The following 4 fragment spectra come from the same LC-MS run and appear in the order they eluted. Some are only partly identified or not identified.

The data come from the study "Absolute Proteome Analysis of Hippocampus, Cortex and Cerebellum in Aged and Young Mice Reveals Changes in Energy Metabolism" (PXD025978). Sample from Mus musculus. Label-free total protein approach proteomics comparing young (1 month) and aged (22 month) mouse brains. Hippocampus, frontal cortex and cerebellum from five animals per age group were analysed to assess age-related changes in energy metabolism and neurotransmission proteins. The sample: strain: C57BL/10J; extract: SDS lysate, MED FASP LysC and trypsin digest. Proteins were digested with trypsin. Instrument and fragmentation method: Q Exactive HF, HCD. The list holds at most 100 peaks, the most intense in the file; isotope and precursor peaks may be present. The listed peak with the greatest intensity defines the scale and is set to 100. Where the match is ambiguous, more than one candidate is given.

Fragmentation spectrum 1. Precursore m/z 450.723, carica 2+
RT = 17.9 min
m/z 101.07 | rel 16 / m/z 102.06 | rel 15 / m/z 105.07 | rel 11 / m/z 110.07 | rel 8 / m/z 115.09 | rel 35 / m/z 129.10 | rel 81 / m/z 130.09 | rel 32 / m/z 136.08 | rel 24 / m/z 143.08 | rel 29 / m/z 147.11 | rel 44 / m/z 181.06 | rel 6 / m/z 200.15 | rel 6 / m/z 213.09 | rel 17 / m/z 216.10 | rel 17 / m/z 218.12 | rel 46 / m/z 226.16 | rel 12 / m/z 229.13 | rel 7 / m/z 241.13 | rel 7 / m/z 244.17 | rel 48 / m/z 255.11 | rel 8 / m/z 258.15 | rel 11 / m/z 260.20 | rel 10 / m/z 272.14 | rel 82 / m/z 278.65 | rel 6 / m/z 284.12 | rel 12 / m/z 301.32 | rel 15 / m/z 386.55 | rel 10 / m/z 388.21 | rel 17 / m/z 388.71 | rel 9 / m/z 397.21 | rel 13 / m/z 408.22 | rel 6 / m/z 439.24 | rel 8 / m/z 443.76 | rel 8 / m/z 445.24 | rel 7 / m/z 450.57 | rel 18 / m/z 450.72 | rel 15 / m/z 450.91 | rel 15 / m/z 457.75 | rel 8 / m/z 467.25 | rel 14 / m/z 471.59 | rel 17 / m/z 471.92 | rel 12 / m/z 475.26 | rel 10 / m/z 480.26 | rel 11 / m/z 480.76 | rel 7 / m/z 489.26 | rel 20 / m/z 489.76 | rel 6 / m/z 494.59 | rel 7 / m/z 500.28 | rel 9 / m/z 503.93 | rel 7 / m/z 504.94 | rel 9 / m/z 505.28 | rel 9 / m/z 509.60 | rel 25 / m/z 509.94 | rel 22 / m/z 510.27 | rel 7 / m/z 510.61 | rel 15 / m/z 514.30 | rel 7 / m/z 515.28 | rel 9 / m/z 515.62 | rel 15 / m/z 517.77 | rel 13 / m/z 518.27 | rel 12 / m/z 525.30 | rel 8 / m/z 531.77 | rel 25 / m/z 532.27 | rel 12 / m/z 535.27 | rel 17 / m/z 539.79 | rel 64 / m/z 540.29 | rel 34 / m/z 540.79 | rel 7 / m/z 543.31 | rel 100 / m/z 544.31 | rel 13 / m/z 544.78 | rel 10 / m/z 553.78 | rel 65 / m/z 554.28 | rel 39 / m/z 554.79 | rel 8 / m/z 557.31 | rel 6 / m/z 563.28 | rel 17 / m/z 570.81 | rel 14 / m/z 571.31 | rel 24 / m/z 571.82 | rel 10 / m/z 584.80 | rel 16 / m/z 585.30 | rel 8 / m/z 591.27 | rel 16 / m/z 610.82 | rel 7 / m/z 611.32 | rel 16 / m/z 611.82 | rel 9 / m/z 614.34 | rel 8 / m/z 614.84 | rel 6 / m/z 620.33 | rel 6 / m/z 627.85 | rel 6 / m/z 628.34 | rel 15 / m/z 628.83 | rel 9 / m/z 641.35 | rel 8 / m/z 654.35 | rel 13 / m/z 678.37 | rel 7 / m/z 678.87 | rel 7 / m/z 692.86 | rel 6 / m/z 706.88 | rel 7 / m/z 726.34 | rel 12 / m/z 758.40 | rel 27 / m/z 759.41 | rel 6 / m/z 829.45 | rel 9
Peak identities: nothing assigned
Candidate: no reliable match

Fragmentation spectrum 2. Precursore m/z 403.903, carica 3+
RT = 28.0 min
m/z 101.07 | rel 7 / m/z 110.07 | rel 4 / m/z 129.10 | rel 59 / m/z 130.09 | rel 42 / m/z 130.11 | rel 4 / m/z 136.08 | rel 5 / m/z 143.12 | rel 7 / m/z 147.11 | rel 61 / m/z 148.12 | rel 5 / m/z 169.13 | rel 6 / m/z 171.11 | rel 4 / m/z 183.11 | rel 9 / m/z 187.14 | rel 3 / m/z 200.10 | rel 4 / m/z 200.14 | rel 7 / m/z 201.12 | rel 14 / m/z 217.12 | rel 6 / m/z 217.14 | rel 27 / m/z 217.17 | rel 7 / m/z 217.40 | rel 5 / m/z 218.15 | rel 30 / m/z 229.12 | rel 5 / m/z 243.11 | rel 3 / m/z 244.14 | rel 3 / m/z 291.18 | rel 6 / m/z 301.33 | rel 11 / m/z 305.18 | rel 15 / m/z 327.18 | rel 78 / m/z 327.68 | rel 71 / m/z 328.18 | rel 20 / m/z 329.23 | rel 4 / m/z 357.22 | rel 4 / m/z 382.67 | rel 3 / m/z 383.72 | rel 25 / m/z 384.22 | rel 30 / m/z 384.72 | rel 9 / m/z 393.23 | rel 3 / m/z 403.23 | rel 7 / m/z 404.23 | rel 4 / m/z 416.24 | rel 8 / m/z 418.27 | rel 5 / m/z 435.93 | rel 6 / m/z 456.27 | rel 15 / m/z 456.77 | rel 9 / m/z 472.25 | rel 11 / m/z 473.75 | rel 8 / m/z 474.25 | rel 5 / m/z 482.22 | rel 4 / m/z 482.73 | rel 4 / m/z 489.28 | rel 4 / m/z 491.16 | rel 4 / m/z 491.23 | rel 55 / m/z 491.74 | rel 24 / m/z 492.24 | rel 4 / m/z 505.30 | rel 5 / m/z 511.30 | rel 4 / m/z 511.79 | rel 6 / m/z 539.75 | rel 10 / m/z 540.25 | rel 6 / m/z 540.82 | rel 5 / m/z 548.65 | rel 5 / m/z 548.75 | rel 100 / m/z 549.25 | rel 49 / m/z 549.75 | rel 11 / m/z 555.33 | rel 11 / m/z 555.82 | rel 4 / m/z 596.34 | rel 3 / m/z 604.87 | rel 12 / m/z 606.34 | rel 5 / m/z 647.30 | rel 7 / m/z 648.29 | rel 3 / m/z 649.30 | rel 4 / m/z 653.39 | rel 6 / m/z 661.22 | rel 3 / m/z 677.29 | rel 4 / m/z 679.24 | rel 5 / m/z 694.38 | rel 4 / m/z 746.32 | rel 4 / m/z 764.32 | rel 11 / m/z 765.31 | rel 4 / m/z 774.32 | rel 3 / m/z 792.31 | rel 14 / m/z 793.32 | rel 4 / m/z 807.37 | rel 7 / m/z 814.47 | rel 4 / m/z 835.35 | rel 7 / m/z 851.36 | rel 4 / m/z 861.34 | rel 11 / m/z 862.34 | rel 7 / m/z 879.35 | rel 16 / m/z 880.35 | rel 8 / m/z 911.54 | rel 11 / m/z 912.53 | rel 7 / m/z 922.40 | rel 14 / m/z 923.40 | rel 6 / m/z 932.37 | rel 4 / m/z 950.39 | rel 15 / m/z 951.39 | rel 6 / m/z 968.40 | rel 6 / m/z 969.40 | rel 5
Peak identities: 147.11 (y(1) +K) | 218.15 (y(2) +A) | 814.47 (y(7)) | 911.54 (y(8) +P) | 456.27 (y(8)^2+) | 555.82 (y(10)^2+ +AQ) | 171.11 (b(2) +VA) | 129.10 (y(1)-H2O) | 130.09 (y(1)-NH3) | 200.14 (y(2)-H2O) | 201.12 (y(2)-NH3) | 511.30 (y(9)-H2O^2+) | 143.12 (a(2)) | 101.07 (imm. Q) | 130.11 (y(1)-H2O isotope) | 148.12 (y(1) isotope) | 456.77 (y(8)^2+ isotope)
Candidate: VAQPPRTLEAK
ID confidence: 0.85
Modifications: none | Bond coverage: 6 of 10 | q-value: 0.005 | Order not shown by the fragments: P5-E9

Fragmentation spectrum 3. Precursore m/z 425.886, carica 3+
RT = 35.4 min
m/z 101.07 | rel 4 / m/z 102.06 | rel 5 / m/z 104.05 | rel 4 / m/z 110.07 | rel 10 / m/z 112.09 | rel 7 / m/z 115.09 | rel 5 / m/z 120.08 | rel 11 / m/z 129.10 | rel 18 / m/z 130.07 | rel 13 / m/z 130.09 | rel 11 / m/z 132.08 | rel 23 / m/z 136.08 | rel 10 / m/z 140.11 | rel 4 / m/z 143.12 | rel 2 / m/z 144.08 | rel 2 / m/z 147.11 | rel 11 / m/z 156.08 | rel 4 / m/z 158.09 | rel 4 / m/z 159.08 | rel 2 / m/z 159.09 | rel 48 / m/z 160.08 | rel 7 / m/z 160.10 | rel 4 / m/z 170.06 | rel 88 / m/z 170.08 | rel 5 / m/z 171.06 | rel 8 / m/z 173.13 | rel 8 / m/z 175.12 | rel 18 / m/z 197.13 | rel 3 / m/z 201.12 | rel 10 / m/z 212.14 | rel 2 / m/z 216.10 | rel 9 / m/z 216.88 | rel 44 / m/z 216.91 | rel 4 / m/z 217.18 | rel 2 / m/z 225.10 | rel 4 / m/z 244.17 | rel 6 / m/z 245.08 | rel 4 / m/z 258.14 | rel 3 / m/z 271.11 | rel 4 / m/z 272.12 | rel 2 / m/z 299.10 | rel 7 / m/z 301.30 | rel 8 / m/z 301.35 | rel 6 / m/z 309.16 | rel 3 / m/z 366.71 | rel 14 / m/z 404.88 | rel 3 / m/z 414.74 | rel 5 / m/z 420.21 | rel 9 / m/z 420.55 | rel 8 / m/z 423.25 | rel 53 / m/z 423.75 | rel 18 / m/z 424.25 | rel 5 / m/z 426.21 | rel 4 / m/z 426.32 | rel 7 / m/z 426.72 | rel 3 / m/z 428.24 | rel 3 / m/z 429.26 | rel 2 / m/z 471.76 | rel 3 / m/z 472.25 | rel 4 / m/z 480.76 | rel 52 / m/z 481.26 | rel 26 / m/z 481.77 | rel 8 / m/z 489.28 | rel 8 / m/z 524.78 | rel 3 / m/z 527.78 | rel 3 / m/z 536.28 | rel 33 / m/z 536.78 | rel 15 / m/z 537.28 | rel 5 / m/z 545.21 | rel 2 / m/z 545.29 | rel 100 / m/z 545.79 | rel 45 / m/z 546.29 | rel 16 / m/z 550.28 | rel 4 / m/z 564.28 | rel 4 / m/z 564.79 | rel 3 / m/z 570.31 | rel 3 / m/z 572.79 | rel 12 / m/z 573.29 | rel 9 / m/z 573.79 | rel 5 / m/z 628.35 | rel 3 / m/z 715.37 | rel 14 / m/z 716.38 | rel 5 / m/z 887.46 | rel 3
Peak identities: 175.12 (y(1) +R) | 489.28 (y(4) +SQV) | 366.71 (y(6)^2+ +SR) | 423.25 (y(7)^2+ +L) | 480.76 (y(8)^2+ +D) | 545.29 (y(9)^2+ +E) | 158.09 (y(1)-NH3) | 472.25 (y(4)-NH3) | 628.35 (y(5)-NH3) | 414.74 (y(7)-NH3^2+) | 471.76 (y(8)-H2O^2+) | 536.28 (y(9)-H2O^2+) | 420.21 (precursor-NH3^3+) | 173.13 (internal LS-CO) | 201.12 (internal LS) | 245.08 (internal ED) | 101.07 (imm. Q) | 102.06 (imm. E) | 112.09 (imm. R-NH3) | 159.09 (imm. W) | 160.10 (imm. W isotope) | 420.55 (precursor-NH3^3+ isotope) | 423.75 (y(7)^2+ isotope) | 424.25 (y(7)^2+ 2nd isotope) | 481.26 (y(8)^2+ isotope) | 536.78 (y(9)-H2O^2+ isotope) | 545.79 (y(9)^2+ isotope) | 546.29 (y(9)^2+ 2nd isotope)
Candidate: WEDLSRSQVR
ID confidence: 0.99
Modifications: none | Bond coverage: 6 of 9 | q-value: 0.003 | Order not shown by the fragments: S5-R6, S7-V9

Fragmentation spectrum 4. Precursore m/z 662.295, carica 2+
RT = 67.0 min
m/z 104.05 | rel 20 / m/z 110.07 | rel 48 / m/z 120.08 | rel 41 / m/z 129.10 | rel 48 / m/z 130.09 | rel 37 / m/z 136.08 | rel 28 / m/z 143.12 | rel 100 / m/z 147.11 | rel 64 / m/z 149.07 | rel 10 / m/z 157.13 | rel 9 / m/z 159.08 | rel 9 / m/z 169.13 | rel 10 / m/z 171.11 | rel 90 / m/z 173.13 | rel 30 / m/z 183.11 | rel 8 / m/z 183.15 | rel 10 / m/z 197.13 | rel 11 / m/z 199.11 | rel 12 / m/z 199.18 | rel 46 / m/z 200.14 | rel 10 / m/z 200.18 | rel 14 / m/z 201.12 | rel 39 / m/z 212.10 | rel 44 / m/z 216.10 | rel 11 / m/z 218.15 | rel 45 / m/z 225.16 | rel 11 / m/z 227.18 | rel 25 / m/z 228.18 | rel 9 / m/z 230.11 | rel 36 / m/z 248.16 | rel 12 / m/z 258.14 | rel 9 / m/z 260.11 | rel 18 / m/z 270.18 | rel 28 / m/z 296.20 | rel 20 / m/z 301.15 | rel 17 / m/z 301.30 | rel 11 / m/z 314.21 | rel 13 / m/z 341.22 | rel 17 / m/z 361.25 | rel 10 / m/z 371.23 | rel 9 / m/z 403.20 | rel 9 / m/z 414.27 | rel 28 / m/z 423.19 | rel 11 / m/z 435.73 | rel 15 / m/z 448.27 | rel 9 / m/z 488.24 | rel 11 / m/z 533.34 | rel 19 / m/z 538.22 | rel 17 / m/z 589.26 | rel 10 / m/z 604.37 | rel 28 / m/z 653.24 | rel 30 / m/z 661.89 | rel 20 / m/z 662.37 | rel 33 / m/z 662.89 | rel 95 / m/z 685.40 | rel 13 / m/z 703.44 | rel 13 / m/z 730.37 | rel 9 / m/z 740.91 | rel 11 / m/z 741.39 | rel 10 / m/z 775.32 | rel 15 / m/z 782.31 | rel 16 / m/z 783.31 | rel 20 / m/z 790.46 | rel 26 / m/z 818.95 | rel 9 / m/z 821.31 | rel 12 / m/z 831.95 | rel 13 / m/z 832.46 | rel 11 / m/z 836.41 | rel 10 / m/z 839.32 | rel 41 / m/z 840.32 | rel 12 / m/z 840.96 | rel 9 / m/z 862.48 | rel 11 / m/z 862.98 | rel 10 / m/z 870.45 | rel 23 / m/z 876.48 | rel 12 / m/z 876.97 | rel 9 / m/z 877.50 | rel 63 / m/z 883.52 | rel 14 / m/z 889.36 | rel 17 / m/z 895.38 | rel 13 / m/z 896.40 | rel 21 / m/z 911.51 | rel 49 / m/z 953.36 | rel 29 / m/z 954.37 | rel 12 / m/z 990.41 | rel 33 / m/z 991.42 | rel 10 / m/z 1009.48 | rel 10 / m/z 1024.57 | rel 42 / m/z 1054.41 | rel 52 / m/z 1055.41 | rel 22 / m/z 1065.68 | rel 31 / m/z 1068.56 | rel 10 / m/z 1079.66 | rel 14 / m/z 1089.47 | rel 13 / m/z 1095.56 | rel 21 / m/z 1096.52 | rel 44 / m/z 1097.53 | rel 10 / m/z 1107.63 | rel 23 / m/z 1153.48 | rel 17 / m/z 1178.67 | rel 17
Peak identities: nothing assigned
Candidate: unknown